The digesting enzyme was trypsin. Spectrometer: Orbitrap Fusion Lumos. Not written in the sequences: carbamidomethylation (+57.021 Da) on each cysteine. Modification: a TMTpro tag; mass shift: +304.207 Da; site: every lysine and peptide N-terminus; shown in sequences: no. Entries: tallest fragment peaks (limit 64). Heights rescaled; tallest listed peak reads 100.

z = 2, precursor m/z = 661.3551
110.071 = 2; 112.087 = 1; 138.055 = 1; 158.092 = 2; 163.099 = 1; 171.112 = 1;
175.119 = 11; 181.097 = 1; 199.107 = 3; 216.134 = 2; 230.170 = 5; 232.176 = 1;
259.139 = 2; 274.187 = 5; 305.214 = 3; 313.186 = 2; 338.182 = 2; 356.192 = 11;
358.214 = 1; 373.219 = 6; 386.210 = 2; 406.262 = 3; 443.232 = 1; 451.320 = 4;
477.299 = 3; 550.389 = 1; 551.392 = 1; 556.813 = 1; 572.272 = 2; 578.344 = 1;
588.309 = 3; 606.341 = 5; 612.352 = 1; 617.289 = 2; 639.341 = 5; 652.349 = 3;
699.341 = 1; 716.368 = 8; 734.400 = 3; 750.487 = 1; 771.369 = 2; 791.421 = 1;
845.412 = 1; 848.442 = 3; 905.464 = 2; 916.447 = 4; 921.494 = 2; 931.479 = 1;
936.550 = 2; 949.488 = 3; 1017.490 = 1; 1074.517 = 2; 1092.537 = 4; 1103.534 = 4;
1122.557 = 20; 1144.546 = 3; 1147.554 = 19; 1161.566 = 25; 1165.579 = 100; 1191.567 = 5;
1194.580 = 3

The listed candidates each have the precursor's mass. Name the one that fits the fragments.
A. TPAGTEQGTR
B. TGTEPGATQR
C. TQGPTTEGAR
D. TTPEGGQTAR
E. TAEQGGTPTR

It's E: TAEQGGTPTR.

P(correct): 99%
Peak assignments:
* 112.087 = immonium R-NH3
* 158.092 = y1-NH3
* 175.119 = y1
* 259.139 = y2-NH3
* 305.214 = intact tag
* 356.192 = y3-NH3
* 373.219 = y3
* 406.262 = b1
* 477.299 = b2
* 578.344 = a3
* 588.309 = y6
* 606.341 = b3
* 652.349 = precursor-H2O^2
* 699.341 = y7-NH3
* 716.368 = y7
* 734.400 = b4
* 791.421 = b5
* 845.412 = y8
* 848.442 = b6
* 916.447 = y9
* 921.494 = a7
* 931.479 = b7-H2O
* 949.488 = b7